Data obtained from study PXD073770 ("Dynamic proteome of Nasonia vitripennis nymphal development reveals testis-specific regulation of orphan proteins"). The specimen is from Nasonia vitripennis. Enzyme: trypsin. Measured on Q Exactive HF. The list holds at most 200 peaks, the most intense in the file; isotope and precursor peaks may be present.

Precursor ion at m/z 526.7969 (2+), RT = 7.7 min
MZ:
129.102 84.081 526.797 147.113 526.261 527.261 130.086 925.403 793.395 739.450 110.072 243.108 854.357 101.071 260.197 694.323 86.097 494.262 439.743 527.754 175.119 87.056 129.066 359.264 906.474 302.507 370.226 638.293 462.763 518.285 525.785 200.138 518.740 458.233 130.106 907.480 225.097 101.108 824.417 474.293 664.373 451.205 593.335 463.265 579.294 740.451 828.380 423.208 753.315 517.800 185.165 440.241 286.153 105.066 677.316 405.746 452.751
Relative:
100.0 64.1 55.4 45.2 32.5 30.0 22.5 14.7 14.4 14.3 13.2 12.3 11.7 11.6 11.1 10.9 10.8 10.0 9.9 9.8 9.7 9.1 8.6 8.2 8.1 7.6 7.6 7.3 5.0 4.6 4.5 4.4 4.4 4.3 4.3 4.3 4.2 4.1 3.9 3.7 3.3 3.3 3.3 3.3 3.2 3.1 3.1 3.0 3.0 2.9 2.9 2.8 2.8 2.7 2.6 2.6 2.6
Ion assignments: 147.113 [y1 +K]; 260.197 [y2 +L]; 359.264 [y3 +V]; 474.293 [y4 +D]; 739.450 [y6 +HK]; 370.226 [y6 2+]; 405.746 [y7 2+ +A]; 462.763 [y8 2+ +N]; 129.066 [b2 +GA]; 243.108 [b3 +N]; 451.205 [b5 +AH]; 579.294 [b6 +K]; 694.323 [b7 +D]; 793.395 [b8 +V]; 906.474 [b9 +L]; 129.102 [y1-H2O]; 130.086 [y1-NH3]; 225.097 [b3-H2O]; 101.071 [a2]; 423.208 [a5]; 518.285 [parent-NH3 2+]; 526.797 [parent 2+]; 84.081 [imm K-NH3]; 86.097 [imm L/I]; 87.056 [imm N]; 101.108 [imm K]; 110.072 [imm H]; 130.106 [y1-H2O M+1]; 463.265 [y8 2+ M+1]; 740.451 [y6 M+1]; 907.480 [b9 M+1]
Best hit: GANAHKDVLK
Confidence in the match: 99%
PTMs: none; Formula: C45H77N15O14; Calculated monoisotopic mass: 1051.5774 Da; Precursor mass error: +1.7 ppm; Explained intensity: 71%; Cleavages seen: 8 of 9; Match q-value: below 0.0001; From protein: Trifunctional purine biosynthetic protein adenosine-3 (A0A7M7G3M4); Location: 926-935; Taxon: Nasonia vitripennis